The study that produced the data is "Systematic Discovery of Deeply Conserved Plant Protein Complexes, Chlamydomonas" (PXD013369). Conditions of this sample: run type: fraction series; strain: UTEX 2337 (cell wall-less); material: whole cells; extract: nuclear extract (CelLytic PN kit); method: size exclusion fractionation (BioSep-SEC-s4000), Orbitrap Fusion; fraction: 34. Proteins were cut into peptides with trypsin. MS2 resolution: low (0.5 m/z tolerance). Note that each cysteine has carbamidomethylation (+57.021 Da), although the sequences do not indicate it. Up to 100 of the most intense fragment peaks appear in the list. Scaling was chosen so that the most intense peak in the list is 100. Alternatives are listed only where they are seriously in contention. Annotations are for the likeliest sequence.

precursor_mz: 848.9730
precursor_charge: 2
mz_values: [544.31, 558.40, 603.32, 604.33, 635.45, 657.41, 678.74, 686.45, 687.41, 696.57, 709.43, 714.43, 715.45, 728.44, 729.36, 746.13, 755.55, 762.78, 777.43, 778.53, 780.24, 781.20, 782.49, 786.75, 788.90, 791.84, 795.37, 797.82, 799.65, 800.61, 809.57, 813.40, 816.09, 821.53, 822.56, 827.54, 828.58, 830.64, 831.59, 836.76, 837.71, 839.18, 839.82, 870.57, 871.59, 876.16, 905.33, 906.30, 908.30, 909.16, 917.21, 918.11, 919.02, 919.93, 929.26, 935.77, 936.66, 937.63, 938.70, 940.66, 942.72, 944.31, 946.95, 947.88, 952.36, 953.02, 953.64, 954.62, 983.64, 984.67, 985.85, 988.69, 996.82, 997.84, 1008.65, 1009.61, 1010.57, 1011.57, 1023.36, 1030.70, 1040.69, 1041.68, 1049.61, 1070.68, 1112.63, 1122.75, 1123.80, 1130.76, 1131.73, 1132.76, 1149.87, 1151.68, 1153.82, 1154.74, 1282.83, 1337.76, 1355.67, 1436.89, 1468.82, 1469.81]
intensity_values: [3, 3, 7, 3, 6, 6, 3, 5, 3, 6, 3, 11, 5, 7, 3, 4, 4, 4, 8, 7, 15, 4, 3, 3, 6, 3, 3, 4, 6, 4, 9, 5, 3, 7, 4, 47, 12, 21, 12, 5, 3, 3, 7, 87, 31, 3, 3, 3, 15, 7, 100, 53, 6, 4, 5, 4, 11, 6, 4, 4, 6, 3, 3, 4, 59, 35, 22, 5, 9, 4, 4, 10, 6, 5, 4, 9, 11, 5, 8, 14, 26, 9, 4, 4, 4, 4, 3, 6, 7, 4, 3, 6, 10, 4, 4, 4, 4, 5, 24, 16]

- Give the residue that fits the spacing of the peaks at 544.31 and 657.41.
  The difference is 113.10, which corresponds to leucine or isoleucine (L/I), residue mass 113.08.

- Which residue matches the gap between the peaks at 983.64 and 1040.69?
  The gap comes to 57.05. The residue that fits is glycine (G), residue mass 57.02.

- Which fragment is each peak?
  558.40: y6, 870.57: y9 +PSQ, 983.64: y10 +I, 1040.69: y11 +G, 1153.82: y12 +L, 1282.83: y13 +E, 544.31: b5, 657.41: b6 +L, 714.43: b7 +G, 827.54: b8 +I, 1337.76: b13, 1436.89: b14 +V, 755.55: y8-H2O, 809.57: b8-H2O, 715.45: b7+i, 828.58: b8+i, 871.59: y9+i, 984.67: y10+i, 1041.68: y11+i, 1154.74: y12+i

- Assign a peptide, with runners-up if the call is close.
  VSDIELGIPSQVVVGGK
Assignment confidence: 99%
Runners-up: none

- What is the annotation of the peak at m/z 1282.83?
  Assignment for m/z 1282.83: y13, i.e. the last 13 residues (ELGIPSQVVVGGK), charge 1+.

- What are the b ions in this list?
  b5, b6, b7, b8, b13 and b14.

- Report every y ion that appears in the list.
  y6, y9, y10, y11, y12 and y13.